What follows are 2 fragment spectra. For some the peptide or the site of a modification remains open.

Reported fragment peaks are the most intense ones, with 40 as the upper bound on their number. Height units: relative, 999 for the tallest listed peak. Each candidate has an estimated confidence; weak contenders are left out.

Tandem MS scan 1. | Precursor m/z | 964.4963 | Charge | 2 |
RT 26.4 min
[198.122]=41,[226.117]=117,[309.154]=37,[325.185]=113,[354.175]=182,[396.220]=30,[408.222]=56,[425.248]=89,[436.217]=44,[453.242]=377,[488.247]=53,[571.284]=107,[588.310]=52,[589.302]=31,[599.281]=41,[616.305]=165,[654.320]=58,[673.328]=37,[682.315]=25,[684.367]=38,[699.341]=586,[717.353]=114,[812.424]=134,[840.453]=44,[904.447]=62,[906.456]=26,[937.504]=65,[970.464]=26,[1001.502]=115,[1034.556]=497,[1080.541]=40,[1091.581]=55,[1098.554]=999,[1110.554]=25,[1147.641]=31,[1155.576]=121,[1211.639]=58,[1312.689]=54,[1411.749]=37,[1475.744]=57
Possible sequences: none found

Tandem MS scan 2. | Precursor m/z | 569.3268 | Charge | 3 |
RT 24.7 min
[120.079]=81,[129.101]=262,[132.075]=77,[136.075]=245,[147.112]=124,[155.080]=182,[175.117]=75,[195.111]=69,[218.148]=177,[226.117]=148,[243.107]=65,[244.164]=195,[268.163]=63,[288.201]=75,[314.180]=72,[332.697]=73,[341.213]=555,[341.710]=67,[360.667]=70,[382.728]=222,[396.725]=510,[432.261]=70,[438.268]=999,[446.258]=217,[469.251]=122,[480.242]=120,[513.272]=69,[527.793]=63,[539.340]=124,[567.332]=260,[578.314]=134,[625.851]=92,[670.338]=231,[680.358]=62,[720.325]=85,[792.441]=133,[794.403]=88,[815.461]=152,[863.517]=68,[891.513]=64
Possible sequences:
- (cam)-GRPKAPQVYTIPPPK: tentative
- GRPK(cam)APQVYTIPPPK: doubtful
Explained peaks (best match): 438.27 [y4+] | 341.21 [y3+] | 396.73 [b7++] | 129.10 [y1-H2O+] | 567.33 [b5+] | 136.08 [imm. Y] | 446.26 [b8++] | 244.16 [y2+] | 815.46 [y7+] | 226.12 [int PQ] | 578.31 [b10++] | 792.44 [b7+] | 147.11 [y1+] | 539.34 [a5+] | 625.85 [b11-H2O++] | 332.70 [b6++] | 195.11 [int PP] | 863.52 [a8+] | 891.51 [b8+] | 527.79 [b9++]

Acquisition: Proteolytic enzyme: trypsin. Fragmentation by HCD; spectra measured on Q Exactive.